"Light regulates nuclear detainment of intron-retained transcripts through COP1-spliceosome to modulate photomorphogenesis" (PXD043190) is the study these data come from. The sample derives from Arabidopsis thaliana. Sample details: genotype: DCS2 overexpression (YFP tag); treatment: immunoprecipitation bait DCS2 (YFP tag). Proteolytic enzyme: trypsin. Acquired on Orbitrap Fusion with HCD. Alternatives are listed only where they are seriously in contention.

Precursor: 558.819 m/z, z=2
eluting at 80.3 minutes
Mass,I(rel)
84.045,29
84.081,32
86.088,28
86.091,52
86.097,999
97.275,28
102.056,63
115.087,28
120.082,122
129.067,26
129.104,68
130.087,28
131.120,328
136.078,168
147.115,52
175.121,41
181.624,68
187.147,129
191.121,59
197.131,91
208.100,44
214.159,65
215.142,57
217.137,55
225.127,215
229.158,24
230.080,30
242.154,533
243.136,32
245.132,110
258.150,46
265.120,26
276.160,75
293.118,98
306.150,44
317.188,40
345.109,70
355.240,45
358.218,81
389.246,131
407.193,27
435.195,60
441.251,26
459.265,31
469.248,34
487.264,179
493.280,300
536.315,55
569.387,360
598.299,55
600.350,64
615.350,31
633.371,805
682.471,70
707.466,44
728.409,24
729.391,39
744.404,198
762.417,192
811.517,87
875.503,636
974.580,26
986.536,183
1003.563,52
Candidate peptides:
1. IQIEPFLEK: near certain, 99%
Molecular formula: C53H85N11O15
Calculated monoisotopic mass: 1115.6227 Da
Explained intensity: 70%
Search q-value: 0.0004
Measured neutral mass: 1115.623 Da
Order not shown by the fragments: none
Fragment annotation: imm(L/I) 86.097 | y5 633.371 | y7 875.503 | b2 242.154 | y8-H2O²⁺ 493.280 | b2-NH3 225.127 | y6-H2O 744.404 | y6 762.417 | y8-NH3 986.536 | internal IEPF 487.264 | y3 389.246 | imm(F) 120.082 | internal PF 245.132 | internal PFL 358.218 | y2 276.160 | y1-H2O 129.104 | a2 214.159 | imm(E) 102.056 | internal IE-CO 215.142 | y4 536.315 | internal PF-CO 217.137 | y1 147.115 | y8 1003.563 | y2-H2O 258.150 | b3 355.240 | y5²⁺ 317.188 | imm(K-NH3) 84.081 | internal IE 243.136 | imm(E-H2O) 84.045 | y1-NH3 130.087 | b6 728.409